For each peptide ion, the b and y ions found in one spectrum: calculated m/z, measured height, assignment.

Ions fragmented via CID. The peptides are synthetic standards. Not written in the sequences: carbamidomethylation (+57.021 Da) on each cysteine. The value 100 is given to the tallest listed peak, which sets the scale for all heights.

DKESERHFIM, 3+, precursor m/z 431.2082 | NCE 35
150.058; 8 (y1)
187.090; 1 (b3^2+)
244.129; 1 (b2)
263.142; 2 (y2)
295.127; 1 (b5^2+)
352.189; 1 (y5^2+)
410.211; 1 (y3)
416.710; 1 (y6^2+)
441.707; 8 (b7^2+)
460.204; 1 (b4)
460.226; 1 (y7^2+)
515.241; 30 (b8^2+)
524.748; 4 (y8^2+)
547.270; 1 (y4)
571.783; 100 (b9^2+)
589.246; 1 (b5)
703.371; 1 (y5)
745.348; 1 (b6)
832.413; 1 (y6)
882.406; 1 (b7)
919.445; 1 (y7)
1029.475; 1 (b8)

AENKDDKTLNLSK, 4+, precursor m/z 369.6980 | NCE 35
117.576; 1 (y2^2+)
147.113; 4 (y1)
174.118; 6 (y3^2+)
201.087; 28 (b2)
222.116; 2 (b4^2+)
231.140; 2 (y4^2+)
234.145; 18 (y2)
268.504; 1 (y7^3+)
279.630; 7 (b5^2+)
287.682; 2 (y5^2+)
301.479; 2 (b8^3+)
306.847; 1 (y8^3+)
315.130; 2 (b3)
337.143; 3 (b6^2+)
338.205; 4 (y6^2+)
339.173; 3 (b9^3+)
347.229; 30 (y3)
377.188; 7 (b10^3+)
387.887; 4 (y10^3+)
401.190; 1 (b7^2+)
402.253; 7 (y7^2+)
414.882; 13 (b11^3+)
425.902; 8 (y11^3+)
443.225; 12 (b4)
443.893; 6 (b12^3+)
451.714; 18 (b8^2+)
459.766; 25 (y8^2+)
461.272; 10 (y4)
468.916; 100 (y12^3+)
508.256; 18 (b9^2+)
517.280; 15 (y9^2+)
558.252; 3 (b5)
565.278; 15 (b10^2+)
574.356; 4 (y5)
581.327; 2 (y10^2+)
621.820; 3 (b11^2+)
638.349; 1 (y11^2+)
665.336; 1 (b12^2+)
673.279; 1 (b6)
675.404; 4 (y6)
801.374; 1 (b7)
803.499; 1 (y7)
902.421; 1 (b8)
918.525; 1 (y8)
1015.505; 1 (b9)
1033.552; 1 (y9)

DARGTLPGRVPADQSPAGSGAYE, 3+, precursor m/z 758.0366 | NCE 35
251.124; 1 (b5^2+)
311.124; 11 (y2)
343.172; 1 (b3)
356.193; 1 (b7^2+)
382.161; 1 (y3)
400.194; 1 (b4)
439.182; 4 (y4)
462.754; 6 (b9^2+)
501.242; 1 (b5)
512.288; 21 (b10^2+)
526.214; 2 (y5)
560.815; 2 (b11^2+)
583.236; 11 (y6)
596.333; 16 (b12^2+)
614.326; 5 (b6)
653.847; 9 (b13^2+)
717.876; 17 (b14^2+)
751.326; 9 (y8)
752.855; 1 (y15^2+)
761.392; 1 (b15^2+)
768.400; 1 (b8)
809.918; 1 (b16^2+)
829.892; 3 (y17^2+)
838.358; 6 (y9)
845.437; 31 (b17^2+)
873.948; 4 (b18^2+)
886.434; 2 (y18^2+)
917.464; 21 (b19^2+)
924.501; 1 (b9)
936.958; 4 (y19^2+)
945.974; 14 (b20^2+)
965.469; 1 (y20^2+)
966.416; 1 (y10)
981.493; 100 (b21^2+)
1043.519; 1 (y21^2+)
1063.025; 29 (b22^2+)
1081.443; 3 (y11)
1152.480; 1 (y12)
1249.533; 5 (y13)
1306.686; 1 (b13)
1348.602; 1 (y14)

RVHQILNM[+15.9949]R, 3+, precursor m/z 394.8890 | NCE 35
175.119; 32 (y1)
197.121; 15 (b3^2+)
256.177; 6 (b2)
261.151; 96 (b4^2+)
275.144; 12 (y4^2+)
317.693; 89 (b5^2+)
322.154; 14 (y2)
331.686; 16 (y5^2+)
431.256; 24 (b7^2+)
436.197; 61 (y3)
464.245; 19 (y7^2+)
504.774; 12 (b8^2+)
521.294; 47 (b4)
549.281; 100 (y4)
634.378; 13 (b5)
662.365; 25 (y5)
747.462; 2 (b6)
790.424; 3 (y6)
927.483; 1 (y7)

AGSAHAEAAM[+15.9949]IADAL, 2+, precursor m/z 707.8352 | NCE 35
203.139; 1 (y2)
287.135; 1 (b4)
318.166; 2 (y3)
383.678; 1 (b9^2+)
389.203; 3 (y4)
424.194; 1 (b5)
457.195; 6 (b10^2+)
495.231; 1 (b6)
502.287; 5 (y5)
513.737; 13 (b11^2+)
549.256; 13 (b12^2+)
564.771; 1 (y11^2+)
600.290; 1 (y12^2+)
606.769; 75 (b13^2+)
624.274; 6 (b7)
642.288; 100 (b14^2+)
649.323; 4 (y6)
672.317; 1 (y14^2+)
695.311; 4 (b8)
720.360; 1 (y7)
766.348; 8 (b9)
791.397; 2 (y8)
913.383; 14 (b10)
920.439; 1 (y9)
991.477; 1 (y10)
1026.467; 15 (b11)
1097.504; 12 (b12)
1128.535; 1 (y11)
1199.573; 1 (y12)
1212.531; 3 (b13)
1283.568; 1 (b14)
1286.604; 1 (y13)

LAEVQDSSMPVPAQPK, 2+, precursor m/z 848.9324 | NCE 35
244.166; 2 (y2)
314.171; 2 (b3)
372.224; 4 (y3)
413.239; 4 (b4)
434.241; 1 (y8^2+)
443.261; 1 (y4)
521.273; 1 (y10^2+)
540.314; 100 (y5)
541.298; 20 (b5)
578.787; 1 (y11^2+)
639.382; 2 (y6)
642.816; 1 (y12^2+)
656.325; 6 (b6)
692.350; 4 (y13^2+)
736.435; 78 (y7)
743.357; 5 (b7)
756.872; 2 (y14^2+)
792.390; 1 (y15^2+)
830.389; 12 (b8)
867.476; 17 (y8)
954.508; 12 (y9)
961.430; 29 (b9)
1041.540; 14 (y10)
1058.482; 1 (b10)
1156.567; 16 (y11)
1157.551; 56 (b11)
1254.604; 1 (b12)
1284.625; 14 (y12)
1325.641; 7 (b13)
1383.694; 3 (y13)
1453.699; 21 (b14)
1512.736; 1 (y14)
1550.752; 1 (b15)
1583.773; 1 (y15)

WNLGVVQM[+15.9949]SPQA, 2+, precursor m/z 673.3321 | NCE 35
218.114; 2 (y2)
301.130; 5 (b2)
315.166; 26 (y3)
402.198; 35 (y4)
414.214; 9 (b3)
471.235; 5 (b4)
549.234; 17 (y5)
570.303; 71 (b5)
669.372; 1 (b6)
677.292; 1 (y6)
776.361; 100 (y7)
797.430; 15 (b7)
875.429; 4 (y8)
932.451; 11 (y9)
944.466; 26 (b8)
1031.498; 13 (b9)
1045.535; 6 (y10)
1128.551; 3 (b10)
1256.609; 1 (b11)

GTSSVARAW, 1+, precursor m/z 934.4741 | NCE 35
276.134; 2 (y2)
333.140; 3 (b4)
432.209; 11 (b5)
432.235; 11 (y3)
503.246; 7 (b6)
503.272; 7 (y4)
602.341; 9 (y5)
659.347; 100 (b7)
689.373; 11 (y6)
730.384; 45 (b8)
776.405; 8 (y7)
877.453; 1 (y8)

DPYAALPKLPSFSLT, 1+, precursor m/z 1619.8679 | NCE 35
467.250; 1 (y4)
518.225; 9 (b5)
554.282; 1 (y5)
631.309; 34 (b6)
651.335; 14 (y6)
728.361; 1 (b7)
764.419; 7 (y7)
856.456; 5 (b8)
892.514; 1 (y8)
969.540; 55 (b9)
989.567; 100 (y9)
1066.593; 1 (b10)
1102.651; 14 (y10)
1153.625; 2 (b11)
1173.688; 7 (y11)
1244.725; 8 (y12)
1300.694; 3 (b12)
1387.726; 6 (b13)
1407.788; 6 (y13)
1500.810; 3 (b14)
1504.841; 56 (y14)